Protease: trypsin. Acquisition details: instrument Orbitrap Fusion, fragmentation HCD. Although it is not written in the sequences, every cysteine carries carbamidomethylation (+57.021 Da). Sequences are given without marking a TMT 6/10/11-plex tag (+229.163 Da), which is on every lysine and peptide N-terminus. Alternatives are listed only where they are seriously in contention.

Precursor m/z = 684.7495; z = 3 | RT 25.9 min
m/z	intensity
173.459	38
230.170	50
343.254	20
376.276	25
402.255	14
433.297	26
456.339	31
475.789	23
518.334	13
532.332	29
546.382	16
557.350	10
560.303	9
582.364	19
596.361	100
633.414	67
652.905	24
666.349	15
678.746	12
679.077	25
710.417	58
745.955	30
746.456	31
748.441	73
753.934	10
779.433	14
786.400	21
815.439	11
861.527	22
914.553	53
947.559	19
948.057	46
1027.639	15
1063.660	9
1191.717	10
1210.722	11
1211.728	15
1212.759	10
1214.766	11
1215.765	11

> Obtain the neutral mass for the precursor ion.
The neutral mass is 2051.227 Da, from (m/z − 1.00728) × 3.

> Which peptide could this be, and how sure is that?
SKEFLQIN[Deamidated]SLGK
Estimated confidence: confident, 99%

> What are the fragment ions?
- y(1), 376.276
- y(2), 433.297
- y(3), 546.382
- y(4), 633.414
- y(5), 748.441
- y(6), 861.527
- b(3)(2+), 402.255
- b(4)(2+), 475.789
- b(5), 1063.660
- b(5)(2+), 532.332
- b(6), 1191.717
- b(6)(2+), 596.361
- b(7)(2+), 652.905
- b(8)(2+), 710.417
- b(9)(2+), 753.934
- prec-H2O(3+), 678.746
- prec-NH3(3+), 679.077
- intact tag, 230.170